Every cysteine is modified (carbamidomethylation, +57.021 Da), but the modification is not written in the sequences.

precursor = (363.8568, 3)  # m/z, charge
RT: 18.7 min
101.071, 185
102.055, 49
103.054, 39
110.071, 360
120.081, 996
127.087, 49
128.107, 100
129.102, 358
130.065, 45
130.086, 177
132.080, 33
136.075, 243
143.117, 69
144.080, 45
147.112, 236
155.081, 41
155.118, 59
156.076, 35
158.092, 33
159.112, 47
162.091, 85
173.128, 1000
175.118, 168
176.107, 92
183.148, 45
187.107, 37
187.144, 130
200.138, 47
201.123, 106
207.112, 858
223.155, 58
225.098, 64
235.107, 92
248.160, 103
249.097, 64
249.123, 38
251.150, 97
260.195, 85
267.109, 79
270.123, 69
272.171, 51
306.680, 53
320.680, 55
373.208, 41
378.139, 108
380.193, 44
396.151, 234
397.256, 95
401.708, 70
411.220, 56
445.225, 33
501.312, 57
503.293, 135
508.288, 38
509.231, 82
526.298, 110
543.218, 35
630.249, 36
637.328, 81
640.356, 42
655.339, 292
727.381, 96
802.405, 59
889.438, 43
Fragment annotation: y1 +K (147.112); y2 +I (260.195); y3 +H (397.256); y4 +E (526.298); y5 +E (655.339); y6 +F (802.405); y6^2+ (401.708); y7 +S (889.438); y7^2+ (445.225); b2 +TV (201.123); y1-H2O (129.102); y1-NH3 (130.086); y4-H2O (508.288); y5-H2O (637.328); a2 (173.128); int VS-CO (159.112); int VS (187.107); int SF-CO (207.112); int HI-CO (223.155); int SF (235.107); int EH-H2O (249.097); int HI (251.150); int EH (267.109); int EEH-H2O (378.139); int EHI (380.193); int EEH (396.151); int EEHI (509.231); int FEEH (543.218); immonium E (102.055); immonium H (110.071); immonium F (120.081)
Top candidate: TVSFEEHIK (confidence 0.99)
Molecular formula: C49H76N12O16; Bonds covered: 7 of 8; Order not fixed by the main ion series: T1-V2

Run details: Sample origin: Homo sapiens. The study asks how the Salmonella Typhimurium effector SopB reorganizes host vimentin around Salmonella-containing vacuoles. Vimentin was immunoprecipitated from mock-treated and Salmonella-infected human epithelial cells, and the co-precipitated host and bacterial proteins were identified by LC-MS/MS. Experimental condition: material: cell lysate; extract: anti-vimentin immunoprecipitation. Proteolysis: trypsin. Instrument used: Q Exactive HF. Fragmentation used: HCD.